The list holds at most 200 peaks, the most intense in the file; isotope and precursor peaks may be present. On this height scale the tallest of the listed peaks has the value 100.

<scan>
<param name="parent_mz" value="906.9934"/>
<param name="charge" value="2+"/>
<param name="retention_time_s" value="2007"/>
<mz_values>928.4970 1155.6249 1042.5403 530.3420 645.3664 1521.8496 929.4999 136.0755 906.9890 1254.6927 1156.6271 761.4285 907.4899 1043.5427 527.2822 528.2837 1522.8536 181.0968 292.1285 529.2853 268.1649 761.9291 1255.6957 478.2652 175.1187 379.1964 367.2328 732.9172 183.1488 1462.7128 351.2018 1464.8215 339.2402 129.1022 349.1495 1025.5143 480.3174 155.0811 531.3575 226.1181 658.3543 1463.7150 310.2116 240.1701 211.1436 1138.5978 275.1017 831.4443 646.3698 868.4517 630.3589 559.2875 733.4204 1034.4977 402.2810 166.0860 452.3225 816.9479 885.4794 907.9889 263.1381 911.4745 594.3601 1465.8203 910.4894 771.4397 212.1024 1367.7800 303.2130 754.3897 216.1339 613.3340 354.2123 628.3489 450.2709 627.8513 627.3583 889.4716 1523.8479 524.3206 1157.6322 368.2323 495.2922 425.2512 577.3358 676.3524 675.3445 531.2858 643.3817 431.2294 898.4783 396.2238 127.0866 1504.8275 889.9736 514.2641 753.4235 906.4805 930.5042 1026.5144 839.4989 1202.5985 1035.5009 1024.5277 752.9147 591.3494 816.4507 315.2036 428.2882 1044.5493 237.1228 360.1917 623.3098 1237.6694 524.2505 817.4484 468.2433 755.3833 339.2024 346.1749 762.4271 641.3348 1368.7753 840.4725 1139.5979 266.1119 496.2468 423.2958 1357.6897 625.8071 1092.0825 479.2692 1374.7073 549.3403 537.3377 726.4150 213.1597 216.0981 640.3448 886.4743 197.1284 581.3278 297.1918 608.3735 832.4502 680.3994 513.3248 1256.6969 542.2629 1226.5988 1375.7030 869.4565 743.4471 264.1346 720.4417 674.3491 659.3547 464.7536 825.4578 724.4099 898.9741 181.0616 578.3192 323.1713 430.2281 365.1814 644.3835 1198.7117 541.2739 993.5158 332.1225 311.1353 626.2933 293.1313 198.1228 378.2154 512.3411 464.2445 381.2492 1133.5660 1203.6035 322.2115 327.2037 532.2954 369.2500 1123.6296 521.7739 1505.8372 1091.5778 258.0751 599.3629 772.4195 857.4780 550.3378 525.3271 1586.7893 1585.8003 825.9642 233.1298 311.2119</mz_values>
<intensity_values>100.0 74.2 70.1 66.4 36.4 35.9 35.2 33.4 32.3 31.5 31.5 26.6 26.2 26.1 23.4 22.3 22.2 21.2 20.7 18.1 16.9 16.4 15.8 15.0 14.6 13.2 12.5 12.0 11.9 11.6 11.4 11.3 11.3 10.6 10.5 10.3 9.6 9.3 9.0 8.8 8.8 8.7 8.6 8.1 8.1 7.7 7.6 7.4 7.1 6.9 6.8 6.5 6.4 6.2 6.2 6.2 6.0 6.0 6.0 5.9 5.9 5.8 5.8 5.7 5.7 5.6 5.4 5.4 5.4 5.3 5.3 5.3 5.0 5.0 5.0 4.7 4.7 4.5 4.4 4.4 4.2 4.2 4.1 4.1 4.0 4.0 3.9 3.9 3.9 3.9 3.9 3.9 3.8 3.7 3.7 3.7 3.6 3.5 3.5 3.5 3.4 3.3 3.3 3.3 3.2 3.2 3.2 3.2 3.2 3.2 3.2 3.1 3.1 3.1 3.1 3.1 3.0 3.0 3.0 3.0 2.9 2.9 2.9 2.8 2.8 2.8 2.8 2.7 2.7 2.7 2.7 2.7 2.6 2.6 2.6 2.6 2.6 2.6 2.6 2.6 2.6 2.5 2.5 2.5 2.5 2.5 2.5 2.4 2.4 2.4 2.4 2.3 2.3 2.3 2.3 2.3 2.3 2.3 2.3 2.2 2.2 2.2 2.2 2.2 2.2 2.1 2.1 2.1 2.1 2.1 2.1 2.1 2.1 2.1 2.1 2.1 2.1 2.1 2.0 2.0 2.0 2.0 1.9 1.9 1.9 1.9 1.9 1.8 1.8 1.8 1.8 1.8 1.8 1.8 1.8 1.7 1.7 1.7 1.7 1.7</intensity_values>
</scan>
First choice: YQGPIVLNPWDQVKR [very high, 99%]
Mods: none | Precursor mass error: +2.2 ppm | Intensity explained: 70% | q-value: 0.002 | Measured neutral mass: 1811.972 Da | Cleavage: one end was not made by the enzyme | Residues whose order the peaks leave open: none
Annotated peaks: 127.0866 -> internal GP-CO; 136.0755 -> imm Y; 155.0811 -> internal GP; 175.1187 -> y1; 183.1488 -> internal PI-CO; 211.1436 -> internal PI; 212.1024 -> internal NP; 213.1597 -> internal IV; 264.1346 -> a2; 268.1649 -> internal GPI; 275.1017 -> b2-NH3; 292.1285 -> b2; 293.1313 -> b2 13C; 303.2130 -> y2; 310.2116 -> internal PIV; 311.2119 -> internal PIV 13C; 327.2037 -> internal VLN; 332.1225 -> b3-NH3; 349.1495 -> b3; 367.2328 -> internal GPIV; 368.2323 -> internal GPIV 13C; 396.2238 -> internal QGPI; 402.2810 -> y3; 423.2958 -> internal PIVL; 464.7536 -> y7^2; 521.7739 -> y8^2; 530.3420 -> y4; 537.3377 -> internal PIVLN; 541.2739 -> b5-H2O; 542.2629 -> b5-NH3; 559.2875 -> b5; 578.3192 -> y9^2; 626.2933 -> internal PWDQV; 627.3583 -> y5-H2O; 627.8513 -> y10^2; 628.3489 -> y10^2 13C; 630.3589 -> a6; 640.3448 -> b6-H2O; 645.3664 -> y5; 646.3698 -> y5 13C; 658.3543 -> b6; 659.3547 -> b6 13C; 724.4099 -> y12-NH3^2; 732.9172 -> y12^2; 733.4204 -> y12^2 13C; 743.4471 -> a7; 752.9147 -> y13-NH3^2; 753.4235 -> b7-H2O; 754.3897 -> internal PWDQVK; 761.4285 -> y13^2; 761.9291 -> y13^2 13C; 762.4271 -> y13^2 13C2; 771.4397 -> b7; 816.4507 -> y14-H2O^2; 816.9479 -> y14-NH3^2; 817.4484 -> y14-NH3^2 13C; 825.4578 -> y14^2; 825.9642 -> y14^2 13C; 831.4443 -> y6; 832.4502 -> y6 13C; 868.4517 -> b8-NH3; 869.4565 -> b8-NH3 13C; 885.4794 -> b8; 898.4783 -> p-NH3^2; 898.9741 -> p-NH3^2 13C; 906.9890 -> p^2; 907.4899 -> p^2 13C; 907.9889 -> p^2 13C2; 910.4894 -> y7-H2O; 911.4745 -> y7-NH3; 928.4970 -> y7; 929.4999 -> y7 13C; 930.5042 -> y7 13C2; 1024.5277 -> y8-H2O; 1025.5143 -> y8-NH3; 1026.5144 -> y8-NH3 13C; 1042.5403 -> y8; 1043.5427 -> y8 13C; 1044.5493 -> y8 13C2; 1138.5978 -> y9-NH3; 1139.5979 -> y9-NH3 13C; 1155.6249 -> y9; 1156.6271 -> y9 13C; 1157.6322 -> y9 13C2; 1237.6694 -> y10-NH3; 1254.6927 -> y10; 1255.6957 -> y10 13C; 1256.6969 -> y10 13C2; 1367.7800 -> y11; 1368.7753 -> y11 13C; 1464.8215 -> y12; 1465.8203 -> y12 13C; 1504.8275 -> y13-NH3; 1505.8372 -> y13-NH3 13C; 1521.8496 -> y13; 1522.8536 -> y13 13C; 1523.8479 -> y13 13C2

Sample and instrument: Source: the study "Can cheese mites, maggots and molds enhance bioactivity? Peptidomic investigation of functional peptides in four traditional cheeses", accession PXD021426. The study's record names Bos taurus and Ovis aries. Digestion was done with trypsin. Mass spectrometer: Q Exactive.